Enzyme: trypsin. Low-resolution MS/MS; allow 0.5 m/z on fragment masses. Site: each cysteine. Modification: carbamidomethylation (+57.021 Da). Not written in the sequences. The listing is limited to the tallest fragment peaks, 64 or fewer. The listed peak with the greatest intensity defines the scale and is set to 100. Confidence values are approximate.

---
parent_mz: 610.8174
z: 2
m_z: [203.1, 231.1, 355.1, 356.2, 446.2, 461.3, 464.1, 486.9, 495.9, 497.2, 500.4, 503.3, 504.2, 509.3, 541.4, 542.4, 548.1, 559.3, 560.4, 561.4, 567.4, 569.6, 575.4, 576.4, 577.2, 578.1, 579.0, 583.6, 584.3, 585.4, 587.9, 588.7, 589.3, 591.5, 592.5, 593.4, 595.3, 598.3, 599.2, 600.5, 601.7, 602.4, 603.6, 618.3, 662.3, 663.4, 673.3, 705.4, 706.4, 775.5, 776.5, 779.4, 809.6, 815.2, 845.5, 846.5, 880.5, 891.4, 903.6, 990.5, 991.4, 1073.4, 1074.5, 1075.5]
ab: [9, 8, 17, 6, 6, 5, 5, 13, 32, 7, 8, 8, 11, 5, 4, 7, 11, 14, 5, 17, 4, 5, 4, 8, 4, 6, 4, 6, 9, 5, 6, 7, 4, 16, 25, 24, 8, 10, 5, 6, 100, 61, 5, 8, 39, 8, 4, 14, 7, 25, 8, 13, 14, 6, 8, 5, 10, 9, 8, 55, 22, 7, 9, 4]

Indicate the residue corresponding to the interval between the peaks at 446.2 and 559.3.
The difference is 113.1, which corresponds to leucine or isoleucine (L/I), residue mass 113.1.

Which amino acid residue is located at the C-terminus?
Lysine, written K.

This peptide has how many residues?
The peptide is 12 residues long.

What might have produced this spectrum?
VMSQINSGSGIK
Certainty: 0.99

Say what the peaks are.
- y5, 461.3
- y6, 548.1
- y7, 662.3
- y8, 775.5
- y9, 903.6
- y10, 990.5
- y10^2, 495.9
- y11^2, 561.4
- b2, 231.1
- b4, 446.2
- b5, 559.3
- b6, 673.3
- b11, 1074.5
- y10-H2O^2, 486.9
- b5-H2O, 541.4
- a2, 203.1
- precursor-H2O^2, 601.7
- b5 13C, 560.4
- y7 13C, 663.4
- y8 13C, 776.5
- y10 13C, 991.4
- b11 13C, 1075.5

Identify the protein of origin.
Long-chain-fatty-acid--CoA ligase (CGI_10007209, K1PUL2), residues 469 to 480; number of other genes with the same peptide: 8.

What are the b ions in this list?
b2, b4, b5, b6 and b11.